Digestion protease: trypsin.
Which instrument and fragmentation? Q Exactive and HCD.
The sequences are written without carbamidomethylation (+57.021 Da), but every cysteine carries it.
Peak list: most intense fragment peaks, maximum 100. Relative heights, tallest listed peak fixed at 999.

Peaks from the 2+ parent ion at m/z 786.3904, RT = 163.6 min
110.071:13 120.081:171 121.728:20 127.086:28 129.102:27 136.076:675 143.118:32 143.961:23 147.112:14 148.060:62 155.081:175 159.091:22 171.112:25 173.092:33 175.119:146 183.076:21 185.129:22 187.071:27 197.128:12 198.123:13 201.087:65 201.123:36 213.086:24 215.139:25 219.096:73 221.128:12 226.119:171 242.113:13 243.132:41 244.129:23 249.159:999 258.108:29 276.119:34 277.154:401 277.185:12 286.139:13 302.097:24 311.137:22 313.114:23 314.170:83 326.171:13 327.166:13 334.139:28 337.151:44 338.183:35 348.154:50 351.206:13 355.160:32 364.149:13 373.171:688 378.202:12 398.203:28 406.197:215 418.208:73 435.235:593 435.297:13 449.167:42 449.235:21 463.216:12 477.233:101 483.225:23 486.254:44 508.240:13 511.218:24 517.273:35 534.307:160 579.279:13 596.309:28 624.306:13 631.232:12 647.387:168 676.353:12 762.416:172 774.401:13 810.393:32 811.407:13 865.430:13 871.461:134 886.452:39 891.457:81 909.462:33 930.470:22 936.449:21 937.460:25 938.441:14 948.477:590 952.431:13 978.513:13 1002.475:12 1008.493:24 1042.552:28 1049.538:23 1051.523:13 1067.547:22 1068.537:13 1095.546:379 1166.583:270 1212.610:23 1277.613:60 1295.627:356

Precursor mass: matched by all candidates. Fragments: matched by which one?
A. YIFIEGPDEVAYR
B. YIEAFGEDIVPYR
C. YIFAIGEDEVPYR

B, peptide YIEAFGEDIVPYR. How many b and y ions does each candidate match? 4 for A, 15 for B and 6 for C.

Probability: 99%
Annotation:
* 175.119 = y1
* 338.183 = y2
* 435.235 = y3
* 534.307 = y4
* 647.387 = y5
* 762.416 = y6
* 891.457 = y7
* 948.477 = y8
* 1095.546 = y9
* 1166.583 = y10
* 1295.627 = y11
* 277.154 = b2
* 406.197 = b3
* 477.233 = b4
* 624.306 = b5
* 418.208 = y3-17
* 517.273 = y4-17
* 930.470 = y8-18
* 1277.613 = y11-18
* 249.159 = a2
* 378.202 = a3
* 596.309 = a5
* 173.092 = internal EA-28
* 183.076 = internal EA-18
* 187.071 = internal GE
* 197.128 = internal VP
* 201.087 = internal EA
* 215.139 = internal IE-28
* 243.132 = internal IE
* 302.097 = internal GED
* 314.170 = internal IEA
* 334.139 = internal FGE
* 348.154 = internal EAF
* 449.167 = internal FGED
* 120.081 = immonium F
* 136.076 = immonium Y